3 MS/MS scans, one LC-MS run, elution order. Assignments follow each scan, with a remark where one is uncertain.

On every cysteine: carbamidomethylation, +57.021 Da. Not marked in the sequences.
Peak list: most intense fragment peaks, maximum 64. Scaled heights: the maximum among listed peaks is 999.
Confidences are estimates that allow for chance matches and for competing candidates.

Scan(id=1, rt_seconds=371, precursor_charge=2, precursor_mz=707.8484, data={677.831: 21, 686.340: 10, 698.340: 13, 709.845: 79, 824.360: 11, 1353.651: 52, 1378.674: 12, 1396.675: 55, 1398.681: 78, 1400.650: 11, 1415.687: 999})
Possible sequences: {"RHDAETNITTEK": "60%", "none of these": "40%"}
Interpreted peaks: 824.360: b7

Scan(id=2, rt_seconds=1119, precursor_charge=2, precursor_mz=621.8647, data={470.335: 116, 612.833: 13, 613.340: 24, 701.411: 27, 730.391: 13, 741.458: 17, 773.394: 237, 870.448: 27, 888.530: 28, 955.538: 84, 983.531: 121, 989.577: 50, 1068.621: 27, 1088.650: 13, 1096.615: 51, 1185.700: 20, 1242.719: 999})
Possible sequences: {"GPVTFRDPLLK": "99%"}
Interpreted peaks: 470.335: y4 | 741.458: y6 +RD | 888.530: y7 +F | 989.577: y8 +T | 1088.650: y9 +V | 1185.700: y10 +P | 773.394: b7 | 870.448: b8 +P | 983.531: b9 +L | 1096.615: b10 +L | 955.538: a9 | 1068.621: a10 | 1242.719: p

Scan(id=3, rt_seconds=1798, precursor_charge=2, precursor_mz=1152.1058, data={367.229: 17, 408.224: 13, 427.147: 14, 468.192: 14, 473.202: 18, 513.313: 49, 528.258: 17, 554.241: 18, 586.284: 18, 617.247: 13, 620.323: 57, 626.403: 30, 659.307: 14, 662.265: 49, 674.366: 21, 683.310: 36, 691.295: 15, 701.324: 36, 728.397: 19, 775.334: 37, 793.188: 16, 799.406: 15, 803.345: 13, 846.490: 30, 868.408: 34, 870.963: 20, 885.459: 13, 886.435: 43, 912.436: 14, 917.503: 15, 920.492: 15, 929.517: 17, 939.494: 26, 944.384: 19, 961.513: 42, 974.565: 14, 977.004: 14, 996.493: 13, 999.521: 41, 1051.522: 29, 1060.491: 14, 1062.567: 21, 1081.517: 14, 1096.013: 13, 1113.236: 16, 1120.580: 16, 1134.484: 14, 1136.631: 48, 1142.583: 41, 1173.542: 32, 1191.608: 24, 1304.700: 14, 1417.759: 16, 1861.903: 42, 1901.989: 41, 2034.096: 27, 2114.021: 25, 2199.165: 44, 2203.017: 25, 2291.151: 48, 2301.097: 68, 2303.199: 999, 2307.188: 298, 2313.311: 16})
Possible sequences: {"AEASNINSVIIETDIIGSDLTK": "90%"}
Interpreted peaks: 620.323: y6 | 846.490: y8 +II | 961.513: y9 +D | 1062.567: y10 +T | 1191.608: y11 +E | 1304.700: y12 +I | 1417.759: y13 +I | 473.202: b5 | 586.284: b6 +I | 886.435: b9 +NSV | 999.521: b10 +I | 683.310: b7-NH3 | 868.408: b9-H2O | 2303.199: p

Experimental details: This sample is of Mus musculus origin. Recorded for this sample: extract: BONCAT-labelled protein enrichment (DBCO beads). Proteolysis: trypsin. MS used: timsTOF Pro.